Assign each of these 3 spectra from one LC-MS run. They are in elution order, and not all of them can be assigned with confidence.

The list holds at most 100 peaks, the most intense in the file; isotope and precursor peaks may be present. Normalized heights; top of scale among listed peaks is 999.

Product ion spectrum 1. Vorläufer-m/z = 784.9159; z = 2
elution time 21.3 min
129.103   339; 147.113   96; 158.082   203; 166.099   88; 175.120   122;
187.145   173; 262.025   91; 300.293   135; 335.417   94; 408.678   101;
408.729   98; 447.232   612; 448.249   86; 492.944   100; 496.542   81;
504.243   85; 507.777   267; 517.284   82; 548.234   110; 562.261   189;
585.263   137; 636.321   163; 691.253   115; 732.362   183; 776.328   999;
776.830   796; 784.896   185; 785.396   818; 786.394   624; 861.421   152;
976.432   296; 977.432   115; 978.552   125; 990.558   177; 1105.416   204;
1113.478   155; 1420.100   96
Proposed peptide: no confident match

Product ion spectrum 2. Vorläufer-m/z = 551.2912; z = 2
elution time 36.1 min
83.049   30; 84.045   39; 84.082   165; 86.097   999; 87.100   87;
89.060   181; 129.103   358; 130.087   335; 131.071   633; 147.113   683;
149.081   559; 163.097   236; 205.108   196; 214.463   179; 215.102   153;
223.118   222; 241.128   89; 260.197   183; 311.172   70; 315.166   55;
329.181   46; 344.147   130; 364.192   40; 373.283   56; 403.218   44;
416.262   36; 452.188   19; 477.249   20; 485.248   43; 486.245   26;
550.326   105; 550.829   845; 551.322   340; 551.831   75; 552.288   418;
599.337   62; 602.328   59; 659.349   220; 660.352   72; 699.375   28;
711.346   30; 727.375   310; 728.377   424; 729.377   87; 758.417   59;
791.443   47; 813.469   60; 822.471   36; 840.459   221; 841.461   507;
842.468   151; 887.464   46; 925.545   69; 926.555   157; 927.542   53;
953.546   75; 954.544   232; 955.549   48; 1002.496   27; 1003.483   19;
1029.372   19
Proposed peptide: unidentified

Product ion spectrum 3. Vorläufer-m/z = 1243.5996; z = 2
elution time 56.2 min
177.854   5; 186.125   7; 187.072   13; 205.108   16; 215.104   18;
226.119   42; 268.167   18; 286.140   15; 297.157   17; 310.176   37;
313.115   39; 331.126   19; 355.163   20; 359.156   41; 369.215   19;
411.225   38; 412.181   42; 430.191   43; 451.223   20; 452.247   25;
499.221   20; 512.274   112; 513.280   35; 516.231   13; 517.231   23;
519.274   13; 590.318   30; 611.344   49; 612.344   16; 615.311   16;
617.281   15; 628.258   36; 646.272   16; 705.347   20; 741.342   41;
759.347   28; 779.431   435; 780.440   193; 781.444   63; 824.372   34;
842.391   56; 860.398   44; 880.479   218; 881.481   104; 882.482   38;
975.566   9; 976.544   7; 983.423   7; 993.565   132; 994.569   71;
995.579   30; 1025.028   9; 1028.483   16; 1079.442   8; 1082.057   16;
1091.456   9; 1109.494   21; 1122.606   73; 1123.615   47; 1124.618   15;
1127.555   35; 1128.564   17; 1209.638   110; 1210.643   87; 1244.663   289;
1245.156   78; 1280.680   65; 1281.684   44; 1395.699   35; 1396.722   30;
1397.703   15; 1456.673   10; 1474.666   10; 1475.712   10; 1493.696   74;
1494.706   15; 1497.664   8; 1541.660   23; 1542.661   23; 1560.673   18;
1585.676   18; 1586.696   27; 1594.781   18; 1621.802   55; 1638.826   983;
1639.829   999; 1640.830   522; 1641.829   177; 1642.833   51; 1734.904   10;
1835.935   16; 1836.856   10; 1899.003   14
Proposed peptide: unknown

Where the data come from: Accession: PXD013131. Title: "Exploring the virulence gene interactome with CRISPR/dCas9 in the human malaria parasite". Taxon: Plasmodium falciparum 3D7. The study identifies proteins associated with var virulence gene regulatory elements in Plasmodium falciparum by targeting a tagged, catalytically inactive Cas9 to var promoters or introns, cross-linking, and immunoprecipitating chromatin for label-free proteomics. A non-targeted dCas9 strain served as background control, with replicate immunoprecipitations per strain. Sample conditions: strain: 3D7. Cleavage enzyme: trypsin. The mass spectrometer used was Q Exactive HF-X, with HCD as the fragmentation method.